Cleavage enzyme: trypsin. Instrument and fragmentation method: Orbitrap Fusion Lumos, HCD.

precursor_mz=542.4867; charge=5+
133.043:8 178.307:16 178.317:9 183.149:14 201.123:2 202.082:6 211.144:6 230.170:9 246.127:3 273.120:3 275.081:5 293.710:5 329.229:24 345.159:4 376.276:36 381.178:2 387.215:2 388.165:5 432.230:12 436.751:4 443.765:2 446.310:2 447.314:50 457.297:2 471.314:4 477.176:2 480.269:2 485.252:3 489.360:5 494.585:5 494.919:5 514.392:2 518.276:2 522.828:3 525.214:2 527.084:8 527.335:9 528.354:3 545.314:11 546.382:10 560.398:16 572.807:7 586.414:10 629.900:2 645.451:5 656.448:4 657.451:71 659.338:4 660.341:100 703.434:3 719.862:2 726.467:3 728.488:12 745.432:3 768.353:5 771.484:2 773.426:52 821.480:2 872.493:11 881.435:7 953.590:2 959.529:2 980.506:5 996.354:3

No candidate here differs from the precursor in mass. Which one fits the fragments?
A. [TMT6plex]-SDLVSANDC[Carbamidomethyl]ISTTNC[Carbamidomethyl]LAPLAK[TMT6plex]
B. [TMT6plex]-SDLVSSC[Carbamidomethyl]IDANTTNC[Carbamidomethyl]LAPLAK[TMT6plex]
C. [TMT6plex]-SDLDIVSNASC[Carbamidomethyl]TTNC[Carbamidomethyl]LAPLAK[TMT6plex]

Answer C: [TMT6plex]-SDLDIVSNASC[Carbamidomethyl]TTNC[Carbamidomethyl]LAPLAK[TMT6plex]. Matches (b and y ions) = 8 for A, 8 for B and 12 for C.

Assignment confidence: secure, 99%
Peak identities: y1 +K[TMT6plex] (376.276); y2 +A (447.314); y3 +L (560.398); y4 +P (657.451); y4++ (329.229); y5 +A (728.488); b2 +[TMT6plex]-SD (432.230); b3 +L (545.314); b4 +D (660.341); b5 +I (773.426); b6 +V (872.493); b7 +S (959.529); a5 (745.432); PL-CO internal (183.149); SN internal (202.082); PL internal (211.144); SNA internal (273.120); NC[Carbamidomethyl] internal (275.081); C[Carbamidomethyl]LA internal (345.159); NC[Carbamidomethyl]L internal (388.165); C[Carbamidomethyl]TTN internal (477.176); imm(C(cam)) (133.043); whole tag (230.170)